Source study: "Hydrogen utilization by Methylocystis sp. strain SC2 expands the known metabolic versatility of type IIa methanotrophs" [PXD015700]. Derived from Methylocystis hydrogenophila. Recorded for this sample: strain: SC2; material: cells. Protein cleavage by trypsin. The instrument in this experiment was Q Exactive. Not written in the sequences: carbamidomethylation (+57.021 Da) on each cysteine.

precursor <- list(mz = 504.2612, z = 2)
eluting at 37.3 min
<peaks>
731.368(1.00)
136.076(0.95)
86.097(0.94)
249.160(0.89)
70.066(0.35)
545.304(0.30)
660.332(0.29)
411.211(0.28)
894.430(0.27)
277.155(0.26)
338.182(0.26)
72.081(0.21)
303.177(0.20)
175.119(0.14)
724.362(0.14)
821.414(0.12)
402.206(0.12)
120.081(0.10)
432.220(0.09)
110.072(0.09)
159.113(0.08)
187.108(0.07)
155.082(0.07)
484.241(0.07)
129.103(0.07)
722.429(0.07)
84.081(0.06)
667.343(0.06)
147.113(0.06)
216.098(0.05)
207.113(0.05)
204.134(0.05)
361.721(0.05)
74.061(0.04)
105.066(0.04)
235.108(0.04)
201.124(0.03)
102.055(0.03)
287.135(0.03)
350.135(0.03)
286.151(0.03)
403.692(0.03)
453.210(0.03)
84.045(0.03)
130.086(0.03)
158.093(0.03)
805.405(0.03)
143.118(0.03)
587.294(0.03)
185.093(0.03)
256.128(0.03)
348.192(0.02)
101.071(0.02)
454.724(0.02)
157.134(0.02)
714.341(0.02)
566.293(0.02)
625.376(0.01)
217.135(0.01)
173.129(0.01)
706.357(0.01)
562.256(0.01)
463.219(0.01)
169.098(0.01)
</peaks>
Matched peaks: 731.368 (y6), 136.076 (Imm-Y), 86.097 (Imm-L/I), 249.160 (a2), 545.304 (y4), 660.332 (y5), 894.430 (y7), 277.155 (b2), 303.177 (y2), 175.119 (y1), 432.220 (y3), 207.113 (int. YA-CO), 235.108 (int. YA), 102.055 (Imm-E), 350.135 (int. YAD), 286.151 (y2-NH3), 84.045 (Imm-E-H2O), 158.093 (y1-NH3), 348.192 (b3), 101.071 (Imm-Q), 714.341 (y6-NH3), 463.219 (b4)
Candidate peptides:
1) LYADIEQR, probability 99%
Chemical formula: C44H70N12O15; Theoretical neutral mass: 1006.5084 Da; Error: -0.5 ppm; Explained intensity: 66%; Bonds covered: 7 of 7; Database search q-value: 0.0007
Looks chimeric with: VSPGTLDYR, charge 2, m/z 504.26; its peaks: 187.108 (b2), 338.182 (y2), 453.210 (y3), 566.293 (y4), 667.343 (y5), 724.362 (y6), 821.414 (y7)